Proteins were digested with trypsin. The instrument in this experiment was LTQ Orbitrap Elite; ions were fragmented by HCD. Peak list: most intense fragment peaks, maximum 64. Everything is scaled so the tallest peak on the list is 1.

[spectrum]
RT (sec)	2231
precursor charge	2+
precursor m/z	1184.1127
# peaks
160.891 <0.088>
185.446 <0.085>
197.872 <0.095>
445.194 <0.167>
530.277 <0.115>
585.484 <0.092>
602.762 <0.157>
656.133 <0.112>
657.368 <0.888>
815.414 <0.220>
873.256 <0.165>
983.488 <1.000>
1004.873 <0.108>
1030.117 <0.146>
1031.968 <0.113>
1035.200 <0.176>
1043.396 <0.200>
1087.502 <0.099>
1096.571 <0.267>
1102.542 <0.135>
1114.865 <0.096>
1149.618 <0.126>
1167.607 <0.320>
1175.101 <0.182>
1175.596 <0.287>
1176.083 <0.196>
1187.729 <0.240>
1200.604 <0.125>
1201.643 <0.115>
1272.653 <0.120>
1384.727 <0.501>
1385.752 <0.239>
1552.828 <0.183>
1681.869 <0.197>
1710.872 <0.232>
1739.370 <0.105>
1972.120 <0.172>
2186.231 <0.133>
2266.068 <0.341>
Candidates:
1) SLDELKEGSQIALPNDPTNLGR (90%)
Modified residues: none | Molecular formula: C100H167N29O37 | Calculated mass: 2366.2078 Da | Precursor mass error: +1.3 ppm | Explained intensity: 56% | Observed mass: 2366.211 Da
Peak identities: b4 445.194 | y6 657.368 | b7 815.414 | y9 983.488 | y10 1096.571 | y11-H2O 1149.618 | y11 1167.607 | prec-H2O++ 1175.101 | prec-NH3++ 1175.596 | b11 1200.604 | b13 1384.727 | y15 1552.828 | y16 1681.869 | b16 1710.872